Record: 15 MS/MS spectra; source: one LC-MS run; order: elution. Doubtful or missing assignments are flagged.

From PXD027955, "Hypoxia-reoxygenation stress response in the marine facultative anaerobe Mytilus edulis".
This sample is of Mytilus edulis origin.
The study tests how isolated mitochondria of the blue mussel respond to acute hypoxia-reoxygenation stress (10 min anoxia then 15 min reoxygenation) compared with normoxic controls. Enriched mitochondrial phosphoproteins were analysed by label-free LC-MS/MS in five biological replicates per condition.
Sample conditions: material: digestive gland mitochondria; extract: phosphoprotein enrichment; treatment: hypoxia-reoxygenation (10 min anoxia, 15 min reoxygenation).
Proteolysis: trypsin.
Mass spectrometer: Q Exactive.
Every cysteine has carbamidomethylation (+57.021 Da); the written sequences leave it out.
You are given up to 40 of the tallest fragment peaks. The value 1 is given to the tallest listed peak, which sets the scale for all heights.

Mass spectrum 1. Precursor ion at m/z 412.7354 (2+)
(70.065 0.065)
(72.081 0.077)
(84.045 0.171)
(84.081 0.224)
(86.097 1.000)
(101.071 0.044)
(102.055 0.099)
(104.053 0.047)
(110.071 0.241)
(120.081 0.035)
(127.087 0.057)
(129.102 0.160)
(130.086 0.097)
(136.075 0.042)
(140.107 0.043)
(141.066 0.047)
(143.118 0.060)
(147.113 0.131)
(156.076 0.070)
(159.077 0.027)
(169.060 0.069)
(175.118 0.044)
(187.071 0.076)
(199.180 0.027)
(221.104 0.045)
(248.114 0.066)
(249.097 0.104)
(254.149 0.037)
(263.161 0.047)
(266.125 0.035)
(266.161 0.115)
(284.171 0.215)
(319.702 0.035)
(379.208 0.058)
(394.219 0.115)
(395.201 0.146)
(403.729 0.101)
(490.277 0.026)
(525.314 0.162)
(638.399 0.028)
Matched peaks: 147.113 is y1, 284.171 is y2, 525.314 is y4, 263.161 is y4²⁺, 638.399 is y5, 319.702 is y5²⁺, 187.071 is b2, 129.102 is y1-H2O, 130.086 is y1-NH3, 266.161 is y2-H2O, 394.219 is y3-H2O, 395.201 is y3-NH3, 169.060 is b2-H2O, 102.055 is a1, 159.077 is a2, 403.729 is prec-H2O²⁺, 266.125 is int QH, 379.208 is int LQH, 84.045 is immonium E-H2O, 84.081 is immonium K-NH3, 86.097 is immonium L/I, 101.071 is immonium Q, 110.071 is immonium H
Sequences that fit:
- EGLLQHK (favoured)
Neutral mass: 823.456 Da

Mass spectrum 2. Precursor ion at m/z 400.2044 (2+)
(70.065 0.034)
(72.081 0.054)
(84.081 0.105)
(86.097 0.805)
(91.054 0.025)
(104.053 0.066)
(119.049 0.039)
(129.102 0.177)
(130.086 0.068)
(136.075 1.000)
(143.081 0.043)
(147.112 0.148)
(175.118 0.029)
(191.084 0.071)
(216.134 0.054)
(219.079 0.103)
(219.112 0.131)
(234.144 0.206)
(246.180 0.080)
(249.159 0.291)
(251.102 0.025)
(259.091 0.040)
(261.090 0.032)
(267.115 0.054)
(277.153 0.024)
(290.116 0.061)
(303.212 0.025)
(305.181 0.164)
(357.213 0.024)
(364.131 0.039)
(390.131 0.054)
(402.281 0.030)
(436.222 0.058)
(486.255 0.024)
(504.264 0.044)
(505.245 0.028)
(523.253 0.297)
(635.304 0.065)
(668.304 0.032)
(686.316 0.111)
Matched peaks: 147.112 is y1, 234.144 is y2, 305.181 is y3, 436.222 is y4, 523.253 is y5, 686.316 is y6, 277.153 is b2, 129.102 is y1-H2O, 130.086 is y1-NH3, 216.134 is y2-H2O, 505.245 is y5-H2O, 668.304 is y6-H2O, 249.159 is a2, 191.084 is int SM-CO, 219.079 is int SM, 251.102 is int YS, 290.116 is int SMA, 84.081 is immonium K-NH3, 86.097 is immonium L/I, 104.053 is immonium M, 136.075 is immonium Y
Sequences that fit:
- LYSMASK (secure)
Chemical formula: C35H58N8O11S; Explained intensity: 82%; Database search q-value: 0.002; Neutral mass: 798.394 Da; Residues whose order the peaks leave open: none

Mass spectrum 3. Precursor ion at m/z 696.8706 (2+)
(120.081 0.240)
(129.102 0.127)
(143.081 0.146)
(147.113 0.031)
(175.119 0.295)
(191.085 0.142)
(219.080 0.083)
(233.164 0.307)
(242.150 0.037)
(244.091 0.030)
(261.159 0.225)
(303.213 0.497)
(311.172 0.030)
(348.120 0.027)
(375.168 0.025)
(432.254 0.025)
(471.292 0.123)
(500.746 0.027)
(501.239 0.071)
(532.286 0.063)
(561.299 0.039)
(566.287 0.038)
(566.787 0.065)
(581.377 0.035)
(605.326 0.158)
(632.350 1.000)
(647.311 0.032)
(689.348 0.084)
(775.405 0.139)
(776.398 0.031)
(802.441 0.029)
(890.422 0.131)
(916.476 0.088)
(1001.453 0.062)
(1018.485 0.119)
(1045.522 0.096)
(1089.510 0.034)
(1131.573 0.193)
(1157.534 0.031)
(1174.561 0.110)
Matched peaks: none
Sequences that fit: unknown
Neutral mass: 1391.727 Da

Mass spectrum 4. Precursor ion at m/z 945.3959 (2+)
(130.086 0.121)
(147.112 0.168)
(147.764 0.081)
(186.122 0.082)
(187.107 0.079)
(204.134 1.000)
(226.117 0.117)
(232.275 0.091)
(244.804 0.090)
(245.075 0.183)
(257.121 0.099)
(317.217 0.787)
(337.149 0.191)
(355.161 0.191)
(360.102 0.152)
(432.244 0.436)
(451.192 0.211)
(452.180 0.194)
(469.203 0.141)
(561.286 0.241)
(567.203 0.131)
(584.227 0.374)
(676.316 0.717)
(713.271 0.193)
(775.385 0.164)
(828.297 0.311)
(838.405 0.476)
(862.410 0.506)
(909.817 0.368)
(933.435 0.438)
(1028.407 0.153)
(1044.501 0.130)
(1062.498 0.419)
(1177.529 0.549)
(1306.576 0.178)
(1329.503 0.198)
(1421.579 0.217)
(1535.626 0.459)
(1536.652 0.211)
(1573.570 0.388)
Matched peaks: none
Sequences that fit: unassigned
Neutral mass: 1888.777 Da

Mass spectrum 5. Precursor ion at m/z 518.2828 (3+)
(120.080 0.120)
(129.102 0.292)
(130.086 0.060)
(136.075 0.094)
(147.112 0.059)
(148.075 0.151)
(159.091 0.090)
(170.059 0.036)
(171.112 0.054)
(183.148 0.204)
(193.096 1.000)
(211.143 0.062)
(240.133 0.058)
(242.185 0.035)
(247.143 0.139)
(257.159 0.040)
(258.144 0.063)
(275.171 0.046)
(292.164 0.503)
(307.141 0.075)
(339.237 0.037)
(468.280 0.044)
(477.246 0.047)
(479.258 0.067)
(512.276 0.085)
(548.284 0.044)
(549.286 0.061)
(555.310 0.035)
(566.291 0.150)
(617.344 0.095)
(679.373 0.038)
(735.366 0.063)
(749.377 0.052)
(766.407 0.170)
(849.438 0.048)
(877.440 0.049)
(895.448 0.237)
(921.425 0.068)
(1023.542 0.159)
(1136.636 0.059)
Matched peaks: none
Sequences that fit: unassigned
Neutral mass: 1551.827 Da

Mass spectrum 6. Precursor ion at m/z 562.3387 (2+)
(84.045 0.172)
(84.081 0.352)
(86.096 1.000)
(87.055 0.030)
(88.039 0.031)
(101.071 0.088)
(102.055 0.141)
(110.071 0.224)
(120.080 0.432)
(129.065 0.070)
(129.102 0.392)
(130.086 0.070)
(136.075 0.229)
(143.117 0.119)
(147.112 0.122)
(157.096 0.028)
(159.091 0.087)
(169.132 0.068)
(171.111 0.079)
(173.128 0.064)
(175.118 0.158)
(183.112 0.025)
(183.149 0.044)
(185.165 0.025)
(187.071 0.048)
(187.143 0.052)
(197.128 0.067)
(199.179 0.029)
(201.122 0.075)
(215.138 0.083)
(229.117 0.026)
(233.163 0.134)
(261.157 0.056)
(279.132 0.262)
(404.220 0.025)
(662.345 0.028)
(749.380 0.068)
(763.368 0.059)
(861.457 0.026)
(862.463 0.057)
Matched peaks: none
Sequences that fit: unassigned
Neutral mass: 1122.663 Da

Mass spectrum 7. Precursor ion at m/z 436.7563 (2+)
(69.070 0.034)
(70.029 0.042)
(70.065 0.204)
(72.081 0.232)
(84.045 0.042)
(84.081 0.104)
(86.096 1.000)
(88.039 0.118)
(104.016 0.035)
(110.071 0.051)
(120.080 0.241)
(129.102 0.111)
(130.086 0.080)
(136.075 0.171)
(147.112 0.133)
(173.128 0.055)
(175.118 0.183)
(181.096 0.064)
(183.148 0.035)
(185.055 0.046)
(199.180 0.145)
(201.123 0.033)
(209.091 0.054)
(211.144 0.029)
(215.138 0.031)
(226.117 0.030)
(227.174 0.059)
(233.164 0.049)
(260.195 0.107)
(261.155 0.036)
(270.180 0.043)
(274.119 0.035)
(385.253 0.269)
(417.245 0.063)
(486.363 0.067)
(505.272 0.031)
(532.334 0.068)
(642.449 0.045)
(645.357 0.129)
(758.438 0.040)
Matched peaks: 147.112 is y1, 260.195 is y2, 201.123 is b2, 129.102 is y1-H2O, 130.086 is y1-NH3, 173.128 is a2, 270.180 is a3, 70.065 is immonium P, 84.081 is immonium K-NH3, 86.096 is immonium L/I, 88.039 is immonium D
Sequences that fit:
- SIPSDLIK (outside chance)
- SIPSDILK (outside chance)
These differ only by I and L, which have the same mass.
Neutral mass: 871.498 Da

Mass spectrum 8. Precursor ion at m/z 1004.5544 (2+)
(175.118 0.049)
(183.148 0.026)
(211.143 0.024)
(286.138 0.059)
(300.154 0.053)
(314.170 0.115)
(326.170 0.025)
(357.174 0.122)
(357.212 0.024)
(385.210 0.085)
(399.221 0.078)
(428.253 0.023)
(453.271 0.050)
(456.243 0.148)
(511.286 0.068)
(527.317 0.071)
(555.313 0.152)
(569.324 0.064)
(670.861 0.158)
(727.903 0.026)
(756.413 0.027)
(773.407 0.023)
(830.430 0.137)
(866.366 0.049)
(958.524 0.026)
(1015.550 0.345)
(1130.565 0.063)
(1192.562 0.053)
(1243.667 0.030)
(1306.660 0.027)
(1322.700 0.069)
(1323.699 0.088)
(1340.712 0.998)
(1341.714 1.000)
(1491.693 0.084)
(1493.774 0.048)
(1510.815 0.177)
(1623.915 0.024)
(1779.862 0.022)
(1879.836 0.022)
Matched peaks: 175.118 is y1, 1340.712 is y10, 670.861 is y10²⁺, 456.243 is b4, 555.313 is b5, 1322.700 is y10-H2O, 830.430 is b14-H2O²⁺, 428.253 is a4, 527.317 is a5, 1323.699 is y10-H2O M+1, 1341.714 is y10 M+1
Sequences that fit:
- DNLIVLQSM[+15.9949]LFHLHRR (outside chance)
- DNIIVLQSM[+15.9949]LFHLHRR (outside chance)
These differ only by I and L, which have the same mass.
Neutral mass: 2007.094 Da

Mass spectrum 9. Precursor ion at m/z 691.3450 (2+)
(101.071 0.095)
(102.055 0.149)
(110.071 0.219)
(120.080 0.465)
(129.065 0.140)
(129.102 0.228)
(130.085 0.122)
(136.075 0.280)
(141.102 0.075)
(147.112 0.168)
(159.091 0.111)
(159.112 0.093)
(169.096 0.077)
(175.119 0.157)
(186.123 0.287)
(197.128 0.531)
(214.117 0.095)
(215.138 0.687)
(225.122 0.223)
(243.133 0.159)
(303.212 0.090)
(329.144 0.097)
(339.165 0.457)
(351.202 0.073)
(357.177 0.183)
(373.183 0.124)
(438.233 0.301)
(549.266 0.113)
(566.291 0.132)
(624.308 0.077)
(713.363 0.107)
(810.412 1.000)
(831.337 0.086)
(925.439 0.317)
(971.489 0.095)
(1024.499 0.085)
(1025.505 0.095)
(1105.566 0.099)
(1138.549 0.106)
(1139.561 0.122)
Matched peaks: none
Sequences that fit: unknown
Neutral mass: 1380.675 Da

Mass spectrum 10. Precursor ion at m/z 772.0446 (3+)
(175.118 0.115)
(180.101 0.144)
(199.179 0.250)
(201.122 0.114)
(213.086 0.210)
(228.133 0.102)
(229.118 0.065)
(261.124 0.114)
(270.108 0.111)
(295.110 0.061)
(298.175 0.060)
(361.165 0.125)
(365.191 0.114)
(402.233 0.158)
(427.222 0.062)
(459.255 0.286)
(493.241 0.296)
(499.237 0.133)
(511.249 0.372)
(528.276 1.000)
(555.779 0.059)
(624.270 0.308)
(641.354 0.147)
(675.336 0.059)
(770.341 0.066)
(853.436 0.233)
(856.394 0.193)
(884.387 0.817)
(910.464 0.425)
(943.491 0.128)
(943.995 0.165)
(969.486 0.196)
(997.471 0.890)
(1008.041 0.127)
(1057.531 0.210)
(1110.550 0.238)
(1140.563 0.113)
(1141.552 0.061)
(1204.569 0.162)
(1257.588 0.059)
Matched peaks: 175.118 is y1, 1110.550 is y10, 555.779 is y10²⁺, 201.122 is b2, 298.175 is b3, 1204.569 is b12, 997.471 is b20-H2O²⁺
Sequences that fit:
- ISPGAQIDPMGHGVYTSKDGQR (uncertain)
Neutral mass: 2313.112 Da

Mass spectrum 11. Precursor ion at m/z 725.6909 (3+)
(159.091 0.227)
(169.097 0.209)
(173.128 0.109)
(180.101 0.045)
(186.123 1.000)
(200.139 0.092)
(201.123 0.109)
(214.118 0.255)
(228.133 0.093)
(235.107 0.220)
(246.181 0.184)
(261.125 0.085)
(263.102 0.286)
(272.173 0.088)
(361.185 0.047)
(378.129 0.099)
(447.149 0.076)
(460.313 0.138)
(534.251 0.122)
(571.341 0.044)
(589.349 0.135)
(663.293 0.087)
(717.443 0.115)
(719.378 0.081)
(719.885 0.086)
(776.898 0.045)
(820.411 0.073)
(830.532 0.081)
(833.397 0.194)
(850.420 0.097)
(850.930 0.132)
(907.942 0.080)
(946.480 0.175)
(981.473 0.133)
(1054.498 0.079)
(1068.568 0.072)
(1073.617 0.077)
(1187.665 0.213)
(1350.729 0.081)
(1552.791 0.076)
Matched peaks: none
Sequences that fit: unknown
Neutral mass: 2174.051 Da

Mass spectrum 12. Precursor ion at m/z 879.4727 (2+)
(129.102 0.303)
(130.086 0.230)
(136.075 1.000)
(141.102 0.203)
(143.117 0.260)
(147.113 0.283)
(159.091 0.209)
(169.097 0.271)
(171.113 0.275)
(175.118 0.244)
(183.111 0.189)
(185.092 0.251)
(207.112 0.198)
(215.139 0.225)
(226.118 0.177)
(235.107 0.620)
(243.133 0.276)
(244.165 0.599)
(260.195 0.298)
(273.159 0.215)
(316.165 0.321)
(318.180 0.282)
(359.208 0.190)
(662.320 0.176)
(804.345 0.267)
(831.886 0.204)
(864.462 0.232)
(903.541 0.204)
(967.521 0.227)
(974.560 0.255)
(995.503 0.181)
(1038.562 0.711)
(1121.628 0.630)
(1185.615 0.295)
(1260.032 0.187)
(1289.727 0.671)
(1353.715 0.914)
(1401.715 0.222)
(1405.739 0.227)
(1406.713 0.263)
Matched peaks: 147.113 is y1, 260.195 is y2, 967.521 is y8, 1038.562 is y9, 1185.615 is y10, 1353.715 is y12, 171.113 is b2, 318.180 is b3, 129.102 is y1-H2O, 130.086 is y1-NH3, 974.560 is y9-CH4SO, 1121.628 is y10-CH4SO, 1289.727 is y12-CH4SO, 143.117 is a2, 316.165 is int PAF
Sequences that fit:
- GLFSPAFANFM[+15.9949]VTVIK (probable)
Chemical formula: C84H128N18O21S; Explained intensity: 46%; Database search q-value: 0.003; Neutral mass: 1756.931 Da; Residues whose order the peaks leave open: G1-L2, P5-A6, N9-V14

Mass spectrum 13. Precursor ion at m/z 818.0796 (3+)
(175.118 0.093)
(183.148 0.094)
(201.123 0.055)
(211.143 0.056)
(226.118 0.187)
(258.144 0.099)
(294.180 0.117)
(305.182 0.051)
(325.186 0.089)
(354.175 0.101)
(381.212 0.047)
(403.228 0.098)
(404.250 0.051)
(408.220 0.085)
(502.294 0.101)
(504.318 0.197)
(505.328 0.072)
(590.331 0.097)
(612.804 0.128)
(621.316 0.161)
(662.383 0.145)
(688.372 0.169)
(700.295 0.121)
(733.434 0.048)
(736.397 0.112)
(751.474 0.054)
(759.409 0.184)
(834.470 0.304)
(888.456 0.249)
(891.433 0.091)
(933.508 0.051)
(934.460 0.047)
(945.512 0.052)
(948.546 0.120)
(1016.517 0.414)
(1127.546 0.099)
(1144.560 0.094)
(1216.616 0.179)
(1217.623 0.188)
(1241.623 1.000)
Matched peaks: none
Sequences that fit: unidentified
Neutral mass: 2451.217 Da

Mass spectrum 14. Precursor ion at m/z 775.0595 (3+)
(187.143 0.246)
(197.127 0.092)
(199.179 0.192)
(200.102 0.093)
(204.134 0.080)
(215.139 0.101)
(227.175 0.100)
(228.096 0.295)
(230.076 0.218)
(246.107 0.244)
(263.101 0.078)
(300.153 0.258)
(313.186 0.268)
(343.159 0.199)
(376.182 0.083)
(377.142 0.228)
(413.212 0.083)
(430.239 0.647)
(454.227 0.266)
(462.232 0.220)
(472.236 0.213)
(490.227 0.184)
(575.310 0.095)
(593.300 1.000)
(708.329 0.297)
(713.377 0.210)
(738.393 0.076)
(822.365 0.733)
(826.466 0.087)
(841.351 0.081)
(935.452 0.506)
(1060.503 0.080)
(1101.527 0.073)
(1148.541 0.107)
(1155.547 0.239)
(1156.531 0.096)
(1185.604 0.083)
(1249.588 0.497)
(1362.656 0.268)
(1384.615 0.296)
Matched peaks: none
Sequences that fit: unknown
Neutral mass: 2322.157 Da

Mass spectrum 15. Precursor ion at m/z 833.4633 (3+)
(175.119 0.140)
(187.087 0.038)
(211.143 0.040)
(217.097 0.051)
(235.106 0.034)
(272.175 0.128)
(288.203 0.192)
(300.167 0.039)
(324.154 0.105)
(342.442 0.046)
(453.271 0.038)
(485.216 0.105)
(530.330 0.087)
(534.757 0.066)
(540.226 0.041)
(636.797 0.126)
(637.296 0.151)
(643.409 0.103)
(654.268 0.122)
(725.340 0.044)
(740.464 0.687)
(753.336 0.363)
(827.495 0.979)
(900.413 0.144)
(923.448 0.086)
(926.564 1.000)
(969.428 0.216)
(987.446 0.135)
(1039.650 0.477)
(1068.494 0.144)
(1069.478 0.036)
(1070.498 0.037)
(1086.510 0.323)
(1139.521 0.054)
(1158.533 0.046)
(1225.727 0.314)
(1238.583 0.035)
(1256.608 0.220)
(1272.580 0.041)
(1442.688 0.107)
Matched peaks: none
Sequences that fit: no reliable match
Neutral mass: 2497.368 Da